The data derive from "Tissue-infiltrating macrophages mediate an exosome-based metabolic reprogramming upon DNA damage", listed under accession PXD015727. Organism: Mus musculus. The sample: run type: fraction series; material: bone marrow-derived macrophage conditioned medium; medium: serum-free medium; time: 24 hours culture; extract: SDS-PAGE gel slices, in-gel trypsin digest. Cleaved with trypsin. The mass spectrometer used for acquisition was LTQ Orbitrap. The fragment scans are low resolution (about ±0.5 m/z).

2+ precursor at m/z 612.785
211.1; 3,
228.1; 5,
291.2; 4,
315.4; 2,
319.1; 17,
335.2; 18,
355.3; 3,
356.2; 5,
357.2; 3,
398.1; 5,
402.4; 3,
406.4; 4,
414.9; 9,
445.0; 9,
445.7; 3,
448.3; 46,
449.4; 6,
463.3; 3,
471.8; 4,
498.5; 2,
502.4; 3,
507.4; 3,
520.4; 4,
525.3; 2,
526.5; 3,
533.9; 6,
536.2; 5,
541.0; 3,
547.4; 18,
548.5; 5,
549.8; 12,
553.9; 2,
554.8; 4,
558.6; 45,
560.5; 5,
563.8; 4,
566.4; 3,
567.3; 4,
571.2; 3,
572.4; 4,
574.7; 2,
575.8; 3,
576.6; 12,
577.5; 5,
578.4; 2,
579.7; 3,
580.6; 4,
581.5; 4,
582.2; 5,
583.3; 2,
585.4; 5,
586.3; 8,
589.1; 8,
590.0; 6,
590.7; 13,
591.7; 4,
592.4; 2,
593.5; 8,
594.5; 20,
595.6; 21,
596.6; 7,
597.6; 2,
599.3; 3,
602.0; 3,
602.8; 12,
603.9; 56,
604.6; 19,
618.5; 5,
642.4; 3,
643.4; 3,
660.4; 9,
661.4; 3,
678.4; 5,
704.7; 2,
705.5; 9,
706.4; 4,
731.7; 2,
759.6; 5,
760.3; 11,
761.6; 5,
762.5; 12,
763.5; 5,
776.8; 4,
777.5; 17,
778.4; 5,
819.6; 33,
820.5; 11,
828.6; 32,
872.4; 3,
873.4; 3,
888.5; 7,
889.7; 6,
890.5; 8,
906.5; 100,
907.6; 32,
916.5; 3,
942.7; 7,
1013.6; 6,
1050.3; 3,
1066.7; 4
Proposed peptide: (+57.02)-TC(+57.02)SGGSAVLC(+57.02)R, 75%
Ions assigned: {"a2": 291.2, "b2": 319.1, "y2": 335.2, "y9-H2O^2": 445.0, "y3": 448.3, "y3 iso1": 449.4, "b4": 463.3, "b5": 520.4, "y4": 547.4, "y4 iso1": 548.5, "precursor-H2O^2": 603.9, "precursor-NH3^2": 604.6, "y5": 618.5, "b7-H2O": 660.4, "b7-H2O iso1": 661.4, "b7": 678.4, "y6": 705.5, "y6 iso1": 706.4, "y7": 762.5, "y7 iso1": 763.5, "b8": 777.5, "b8 iso1": 778.4, "y8": 819.6, "y8 iso1": 820.5, "y9-H2O": 888.5, "b9": 890.5, "y9": 906.5, "y9 iso1": 907.6}